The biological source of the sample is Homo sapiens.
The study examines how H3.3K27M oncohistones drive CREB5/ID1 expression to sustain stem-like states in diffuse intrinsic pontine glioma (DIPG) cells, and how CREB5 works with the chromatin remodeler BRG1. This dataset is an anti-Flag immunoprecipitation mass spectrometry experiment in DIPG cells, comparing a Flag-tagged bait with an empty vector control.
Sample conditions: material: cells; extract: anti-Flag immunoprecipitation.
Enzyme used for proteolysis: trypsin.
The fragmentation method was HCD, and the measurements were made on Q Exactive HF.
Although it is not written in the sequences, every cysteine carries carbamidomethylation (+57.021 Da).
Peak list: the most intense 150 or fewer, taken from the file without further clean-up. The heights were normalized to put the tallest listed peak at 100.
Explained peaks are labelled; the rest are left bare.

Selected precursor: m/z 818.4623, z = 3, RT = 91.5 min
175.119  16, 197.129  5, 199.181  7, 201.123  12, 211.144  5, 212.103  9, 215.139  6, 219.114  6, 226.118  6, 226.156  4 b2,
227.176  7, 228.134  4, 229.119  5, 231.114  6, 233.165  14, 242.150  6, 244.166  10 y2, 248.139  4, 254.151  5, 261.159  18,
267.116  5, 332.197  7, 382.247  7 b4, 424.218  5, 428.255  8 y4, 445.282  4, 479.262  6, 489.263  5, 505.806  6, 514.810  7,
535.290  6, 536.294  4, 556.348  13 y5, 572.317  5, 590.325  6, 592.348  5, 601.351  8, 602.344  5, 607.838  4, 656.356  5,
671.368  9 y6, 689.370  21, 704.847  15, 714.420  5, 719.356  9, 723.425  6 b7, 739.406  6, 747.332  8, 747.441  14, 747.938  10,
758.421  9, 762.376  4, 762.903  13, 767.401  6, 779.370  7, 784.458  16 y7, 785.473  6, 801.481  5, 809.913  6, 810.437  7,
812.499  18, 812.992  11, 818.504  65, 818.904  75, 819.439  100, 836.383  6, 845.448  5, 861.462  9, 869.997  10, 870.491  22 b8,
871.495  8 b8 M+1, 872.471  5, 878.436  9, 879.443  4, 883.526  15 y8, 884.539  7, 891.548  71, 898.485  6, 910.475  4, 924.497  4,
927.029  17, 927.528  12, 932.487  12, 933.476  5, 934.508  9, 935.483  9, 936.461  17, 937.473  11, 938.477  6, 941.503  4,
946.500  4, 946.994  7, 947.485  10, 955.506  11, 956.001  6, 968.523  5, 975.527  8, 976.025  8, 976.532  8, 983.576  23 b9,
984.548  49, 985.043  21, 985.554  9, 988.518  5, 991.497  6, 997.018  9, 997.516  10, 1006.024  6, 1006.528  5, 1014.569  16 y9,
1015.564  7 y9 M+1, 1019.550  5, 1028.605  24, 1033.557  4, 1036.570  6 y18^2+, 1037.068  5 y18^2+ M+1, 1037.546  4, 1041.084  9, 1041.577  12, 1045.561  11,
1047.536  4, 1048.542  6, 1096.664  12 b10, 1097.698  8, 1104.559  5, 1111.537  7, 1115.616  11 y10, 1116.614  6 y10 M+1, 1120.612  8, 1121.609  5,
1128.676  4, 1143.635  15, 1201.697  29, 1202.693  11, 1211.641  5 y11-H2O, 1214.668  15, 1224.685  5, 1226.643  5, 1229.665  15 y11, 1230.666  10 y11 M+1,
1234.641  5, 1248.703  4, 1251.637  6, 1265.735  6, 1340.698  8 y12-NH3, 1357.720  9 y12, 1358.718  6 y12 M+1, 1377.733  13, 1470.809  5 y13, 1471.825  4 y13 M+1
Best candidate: KPGVPLMFIIQNTMVLDKPSPK [99%]
Calculated mass: 2452.3586 Da; Precursor error: +2.6 ppm; Bond coverage: 15 of 21; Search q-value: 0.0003; Organism: Homo sapiens; Precursor neutral mass: 2452.365 Da; Residues whose order the peaks leave open: K1-P2, G3-V4, P5-M7, P19-S20, P21-K22